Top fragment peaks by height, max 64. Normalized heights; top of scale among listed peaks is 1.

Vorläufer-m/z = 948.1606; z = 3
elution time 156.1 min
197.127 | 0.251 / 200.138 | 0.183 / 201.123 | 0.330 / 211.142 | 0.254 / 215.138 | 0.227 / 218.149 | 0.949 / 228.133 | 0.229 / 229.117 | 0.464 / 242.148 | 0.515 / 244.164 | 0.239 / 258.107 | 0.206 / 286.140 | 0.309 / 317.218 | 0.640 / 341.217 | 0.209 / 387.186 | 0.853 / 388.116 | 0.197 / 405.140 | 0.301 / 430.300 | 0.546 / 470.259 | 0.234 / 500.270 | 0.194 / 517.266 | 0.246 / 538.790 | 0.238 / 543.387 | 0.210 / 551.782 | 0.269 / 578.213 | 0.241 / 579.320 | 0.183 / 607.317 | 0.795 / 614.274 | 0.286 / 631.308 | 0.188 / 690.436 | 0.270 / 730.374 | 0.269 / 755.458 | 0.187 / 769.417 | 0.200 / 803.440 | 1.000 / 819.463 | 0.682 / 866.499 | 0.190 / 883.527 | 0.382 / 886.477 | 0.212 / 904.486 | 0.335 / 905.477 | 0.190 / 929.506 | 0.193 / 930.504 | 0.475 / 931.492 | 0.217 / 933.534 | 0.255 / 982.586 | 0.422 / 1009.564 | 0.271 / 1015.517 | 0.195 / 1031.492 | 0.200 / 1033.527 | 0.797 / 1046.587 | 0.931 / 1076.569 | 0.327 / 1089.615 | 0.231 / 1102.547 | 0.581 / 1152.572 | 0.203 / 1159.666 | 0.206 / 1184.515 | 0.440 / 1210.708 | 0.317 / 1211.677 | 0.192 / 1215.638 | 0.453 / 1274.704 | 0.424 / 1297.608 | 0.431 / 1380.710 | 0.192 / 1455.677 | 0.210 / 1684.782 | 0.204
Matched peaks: 197.127 is internal PV, 200.138 is y2-H2O, 201.123 is y2-NH3, 215.138 is internal IT, 218.149 is y2, 228.133 is internal QV, 229.117 is internal VE, 242.148 is b2, 258.107 is internal QE, 286.140 is internal GLD, 317.218 is y3, 341.217 is b3, 387.186 is internal TGLD, 405.140 is internal QEM(+15.99), 430.300 is y4, 470.259 is b4, 517.266 is b9²⁺, 543.387 is y5, 578.213 is internal PVTEC(+47.98), 579.320 is a5, 607.317 is b5, 755.458 is y7-CH4SO, 803.440 is b7, 819.463 is y7, 883.527 is y8-CH4SO, 886.477 is b8-H2O, 904.486 is b8, 905.477 is y16²⁺, 929.506 is y8-H2O, 930.504 is y8-NH3, 982.586 is y9-CH4SO, 1015.517 is b9-H2O, 1033.527 is b9, 1046.587 is y9, 1159.666 is y10, 1184.515 is b10, 1210.708 is y11-CH4SO, 1274.704 is y11, 1297.608 is b11, 1455.677 is b13
Top hit: LQVEHPVTEC(+47.98)ITGLDLVQEM(+15.99)ILVAK
Posterior probability: 90%
Formula: C123H208N30O42S2 | Monoisotopic mass: 2841.4504 Da | Error: +3.4 ppm | Protein's organism: Mus musculus | Neutral mass: 2841.460 Da | Order not fixed by the main ion series: L1-Q2, P6-V7, T12-G13, V17-Q18, E19-M20, A24-K25

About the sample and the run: The sample was prepared from Mus musculus. Experimental condition: treatment: proximity labeling with Lamp1 bait. Digest: trypsin. Tandem mass spectra were obtained on Q Exactive by means of HCD fragmentation.